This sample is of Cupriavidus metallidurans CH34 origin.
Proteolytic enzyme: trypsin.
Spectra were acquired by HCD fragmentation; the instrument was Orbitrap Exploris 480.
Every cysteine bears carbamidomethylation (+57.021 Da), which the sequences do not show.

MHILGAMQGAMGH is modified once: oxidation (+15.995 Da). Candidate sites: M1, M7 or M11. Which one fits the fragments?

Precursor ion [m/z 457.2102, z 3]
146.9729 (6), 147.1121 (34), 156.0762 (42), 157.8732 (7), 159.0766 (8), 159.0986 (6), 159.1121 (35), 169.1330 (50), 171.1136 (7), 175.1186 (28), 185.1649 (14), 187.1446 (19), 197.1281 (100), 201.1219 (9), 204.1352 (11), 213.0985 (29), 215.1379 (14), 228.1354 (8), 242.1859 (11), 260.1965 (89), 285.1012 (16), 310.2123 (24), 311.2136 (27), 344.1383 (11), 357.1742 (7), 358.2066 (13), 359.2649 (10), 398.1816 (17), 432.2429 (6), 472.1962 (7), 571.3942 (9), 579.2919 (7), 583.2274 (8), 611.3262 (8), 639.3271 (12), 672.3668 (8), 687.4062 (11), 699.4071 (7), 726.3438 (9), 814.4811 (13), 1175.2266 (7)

The site is M1, that is, M[Oxidation]HILGAMQGAMGH. Ion(s) b2 at 285.1012, b3 at 398.1816 and b6 at 639.3271: match for M1, no match for M7. Localization to M1 is in line with b2 at 285.1012, b3 at 398.1816 and b6 at 639.3271; localization to M11 is not.

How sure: 0.90
Competing matches: MH[Oxidation]ILGAMQGAMGH 0.05
Marked peaks under the best match: {"y1": 156.0762, "y2": 213.0985, "b2": 285.1012, "y3": 344.1383, "b3": 398.1816, "y5": 472.1962, "y6-NH3": 583.2274, "b6": 639.3271}